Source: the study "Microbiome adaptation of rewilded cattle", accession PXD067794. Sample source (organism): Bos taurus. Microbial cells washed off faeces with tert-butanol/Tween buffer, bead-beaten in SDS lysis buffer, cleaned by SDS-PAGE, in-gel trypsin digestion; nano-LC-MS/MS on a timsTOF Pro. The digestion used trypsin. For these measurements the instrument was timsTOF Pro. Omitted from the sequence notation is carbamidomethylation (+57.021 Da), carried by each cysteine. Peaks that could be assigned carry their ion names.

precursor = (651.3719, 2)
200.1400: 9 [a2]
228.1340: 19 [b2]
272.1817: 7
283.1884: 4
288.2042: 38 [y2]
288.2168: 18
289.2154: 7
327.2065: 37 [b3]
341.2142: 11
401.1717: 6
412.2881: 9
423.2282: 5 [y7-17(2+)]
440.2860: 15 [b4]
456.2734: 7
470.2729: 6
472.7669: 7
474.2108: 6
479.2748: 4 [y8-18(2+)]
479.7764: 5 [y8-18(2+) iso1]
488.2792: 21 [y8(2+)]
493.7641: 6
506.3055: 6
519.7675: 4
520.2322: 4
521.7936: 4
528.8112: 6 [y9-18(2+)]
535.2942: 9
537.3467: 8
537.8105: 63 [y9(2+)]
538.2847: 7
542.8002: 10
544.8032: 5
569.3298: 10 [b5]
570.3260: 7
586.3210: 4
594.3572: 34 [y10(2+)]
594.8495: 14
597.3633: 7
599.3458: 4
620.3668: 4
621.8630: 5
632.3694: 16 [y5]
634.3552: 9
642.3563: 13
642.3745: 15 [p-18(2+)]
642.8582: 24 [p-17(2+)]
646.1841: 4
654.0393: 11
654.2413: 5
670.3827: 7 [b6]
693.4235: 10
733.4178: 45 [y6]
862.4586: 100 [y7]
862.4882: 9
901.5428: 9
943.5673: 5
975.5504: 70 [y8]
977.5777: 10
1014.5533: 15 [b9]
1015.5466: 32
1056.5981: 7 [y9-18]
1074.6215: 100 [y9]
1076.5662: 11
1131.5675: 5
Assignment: NIVLQ(+0.98)TTKDLR
Confidence in the match: 99%
Other candidates: -
Modified residues: deamidation on Q5 | Molecular formula: C56H100N16O19 | Precursor mass error: -4.5 ppm | Backbone bonds with an ion: 7 of 10 | Protein's organism: Bos taurus | Precursor neutral mass: 1300.729 Da | Order not fixed by the main ion series: T7-D9, L10-R11